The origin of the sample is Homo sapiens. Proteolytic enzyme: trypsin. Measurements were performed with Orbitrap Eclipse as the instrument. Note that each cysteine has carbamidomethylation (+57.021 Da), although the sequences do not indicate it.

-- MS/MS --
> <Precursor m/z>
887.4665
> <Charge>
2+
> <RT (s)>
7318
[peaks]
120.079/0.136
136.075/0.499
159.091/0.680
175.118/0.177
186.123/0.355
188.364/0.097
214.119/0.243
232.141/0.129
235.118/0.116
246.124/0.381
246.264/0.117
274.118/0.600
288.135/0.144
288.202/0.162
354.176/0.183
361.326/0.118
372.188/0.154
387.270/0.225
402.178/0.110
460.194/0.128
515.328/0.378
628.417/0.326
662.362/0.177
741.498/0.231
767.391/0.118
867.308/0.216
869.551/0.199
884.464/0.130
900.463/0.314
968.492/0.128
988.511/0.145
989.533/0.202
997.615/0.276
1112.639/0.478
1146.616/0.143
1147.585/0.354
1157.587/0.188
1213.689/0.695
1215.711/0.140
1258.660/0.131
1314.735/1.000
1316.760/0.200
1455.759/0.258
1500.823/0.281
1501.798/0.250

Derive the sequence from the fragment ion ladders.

Precursor m/z = 887.4665, charge = 2+, neutral mass = 1772.918 Da.

y ions, from the C-terminus, starting at water plus a proton (19.018):
y1 175.118: +156.100 = R
y2 288.202: +113.084 = L/I
y3 387.270: +99.068 = V
y4 515.328: +128.058 = Q
y5 628.417: +113.089 = L/I
y6 741.498: +113.081 = L/I
y7 869.551: +128.053 = Q
y8 997.615: +128.064 = Q
y9 1112.639: +115.024 = D
y10 1213.689: +101.050 = T
y11 1314.735: +101.046 = T
y12 1500.823: +186.088 = W
Intact peptide (MH+) less the final y ion: 273.10 = a gap that fits C(+57.02) + L/I, or S + W (order open)

The b ladder begins at 1.007 (a proton) and is read from the N-terminus:
b2 274.118: +273.111 = a gap that fits C(+57.02) + L/I, or S + W (order open)
b3 460.194: +186.076 = W

Sequence with mass gaps: [gap 273.111]WTTDQQLLQVLR. L is written for L/I.

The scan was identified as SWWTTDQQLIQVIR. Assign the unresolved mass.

SW accounts for the 273.111 gap (calc. 273.111).
Whole peptide: calculated 1772.921 Da, measured 1772.918.

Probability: 99%
Assigned peaks:
y11: 1314.74
y10: 1213.69
imm W: 159.09
b2: 274.12
y9: 1112.64
a2: 246.12
y4: 515.33
y5: 628.42
y12: 1500.82
y8: 997.62
y6: 741.50
y3: 387.27
y7: 869.55
y1: 175.12
y2: 288.20
int WT: 288.14
b3: 460.19